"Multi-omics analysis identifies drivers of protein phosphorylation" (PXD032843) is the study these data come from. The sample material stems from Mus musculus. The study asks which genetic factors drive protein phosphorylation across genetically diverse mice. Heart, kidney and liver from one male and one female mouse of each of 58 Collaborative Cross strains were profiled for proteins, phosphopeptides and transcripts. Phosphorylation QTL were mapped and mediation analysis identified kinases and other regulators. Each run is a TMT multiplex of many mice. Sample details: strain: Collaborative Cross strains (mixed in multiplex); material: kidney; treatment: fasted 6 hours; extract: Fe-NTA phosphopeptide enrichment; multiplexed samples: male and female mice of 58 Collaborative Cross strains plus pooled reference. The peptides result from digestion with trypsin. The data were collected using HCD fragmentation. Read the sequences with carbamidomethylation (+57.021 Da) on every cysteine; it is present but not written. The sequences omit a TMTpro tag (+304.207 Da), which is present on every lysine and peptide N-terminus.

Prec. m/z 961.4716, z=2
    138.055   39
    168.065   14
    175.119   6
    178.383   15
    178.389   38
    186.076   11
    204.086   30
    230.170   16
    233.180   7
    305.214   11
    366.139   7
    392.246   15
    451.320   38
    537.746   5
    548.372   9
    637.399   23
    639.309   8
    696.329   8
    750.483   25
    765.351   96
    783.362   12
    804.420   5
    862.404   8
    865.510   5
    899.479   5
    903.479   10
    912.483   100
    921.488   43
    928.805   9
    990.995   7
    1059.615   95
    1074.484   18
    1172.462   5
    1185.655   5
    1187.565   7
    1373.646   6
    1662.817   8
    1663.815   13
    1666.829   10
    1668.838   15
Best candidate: SSCGS(ph)PPDLWK (firm, 99%)
Modified residues: phosphorylation on S5
Elemental formula: C69[13C]14H131N16[15N]4O27PS
Theoretical neutral mass: 1920.9302 Da
Mass error: -0.8 ppm
Matched intensity: 59%
Backbone bonds with an ion: 8 of 10
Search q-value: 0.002
From protein: Chromosome alignment-maintaining phosphoprotein 1 (Champ1, Q8K327)
Observed mass: 1920.929 Da
Order not fixed by the main ion series: S2-C3
Assignments:
m/z 451.32: y_1
m/z 637.40: y_2
m/z 750.48: y_3
m/z 865.51: y_4
m/z 1059.62: y_6
m/z 392.25: b_1
m/z 639.31: b_3
m/z 696.33: b_4
m/z 1172.46: b_8
m/z 1185.66: y_8-H3PO4
m/z 765.35: b_5-H3PO4
m/z 862.40: b_6-H3PO4
m/z 1074.48: b_8-H3PO4
m/z 1187.57: b_9-H3PO4
m/z 1373.65: b_10-H3PO4
m/z 912.48: parent-H3PO4++
m/z 305.21: tag ion